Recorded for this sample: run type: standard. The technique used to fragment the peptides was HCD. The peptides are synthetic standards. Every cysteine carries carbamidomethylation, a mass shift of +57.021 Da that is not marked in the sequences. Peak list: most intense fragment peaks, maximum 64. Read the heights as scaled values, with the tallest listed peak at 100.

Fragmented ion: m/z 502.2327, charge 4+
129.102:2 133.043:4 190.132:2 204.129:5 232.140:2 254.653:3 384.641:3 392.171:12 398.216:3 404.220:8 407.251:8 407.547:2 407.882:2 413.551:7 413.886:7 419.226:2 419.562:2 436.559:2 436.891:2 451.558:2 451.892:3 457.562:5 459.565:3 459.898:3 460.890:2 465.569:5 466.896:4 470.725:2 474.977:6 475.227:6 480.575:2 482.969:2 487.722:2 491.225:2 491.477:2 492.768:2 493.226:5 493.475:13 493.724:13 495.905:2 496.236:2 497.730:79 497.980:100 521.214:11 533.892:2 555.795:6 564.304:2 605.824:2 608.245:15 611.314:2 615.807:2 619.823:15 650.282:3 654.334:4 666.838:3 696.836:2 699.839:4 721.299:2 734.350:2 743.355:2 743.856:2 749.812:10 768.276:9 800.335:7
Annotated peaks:
232.140,y2 +GR
392.171,y3 +C
521.214,y4 +E
608.245,y5 +S
768.276,y6 +C
384.641,y6^2
721.299,y11^2
749.812,y12^2 +G
800.335,y13^2 +T
533.892,y13^3
407.251,b3 +RIH
204.129,b3^2
254.653,b4^2 +T
555.795,b9^2
619.823,b10^2 +Q
413.551,b10^3
699.839,b11^2 +C
466.896,b11^3
743.355,b12^2 +S
495.905,b12^3
611.314,b10-17^2
734.350,b12-18^2
497.730,precursor-18^4
497.980,precursor-17^4
133.043,C(cam) immonium
413.886,b10^3 M+1
496.236,b12^3 M+1
743.856,b12^2 M+1
Matches:
#1 RIHTGERPYQCSECGR [99%]
Error: +0.5 ppm
Bonds covered: 9 of 15
Stretches of unproven order: R1-H3, E6-Y9, G15-R16